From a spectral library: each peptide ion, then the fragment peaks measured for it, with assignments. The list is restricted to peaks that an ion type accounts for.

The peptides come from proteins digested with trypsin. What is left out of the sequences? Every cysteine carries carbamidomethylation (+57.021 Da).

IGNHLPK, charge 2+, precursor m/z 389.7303
86.097 14 imm(L/I)
110.074 5 imm(H)
171.108 6 b2
244.166 19 y2
333.187 11 y6(2+)
357.251 7 y3
405.183 6 b4-NH3
422.210 15 b4
494.311 6 y4
535.303 21 b5
608.347 10 y5
632.345 4 b6
665.364 15 y6
778.447 100 parent
Confidence: 0.99

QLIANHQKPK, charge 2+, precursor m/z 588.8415
129.101 30 y1-H2O
226.156 47 y2-H2O
242.150 75 b2
244.166 61 y2
338.204 35 b3-NH3
372.255 56 y3
376.214 17 y6(2+)
579.836 33 parent-H2O(2+)
660.351 33 b6-NH3
751.420 28 y6
787.415 16 b7-H2O
788.402 26 b7-NH3
805.438 21 b7
806.445 21 b7 M+1
822.458 100 y7
915.515 32 b8-H2O
916.489 51 b8-NH3
933.518 12 b8
935.542 67 y8
Confidence: 0.99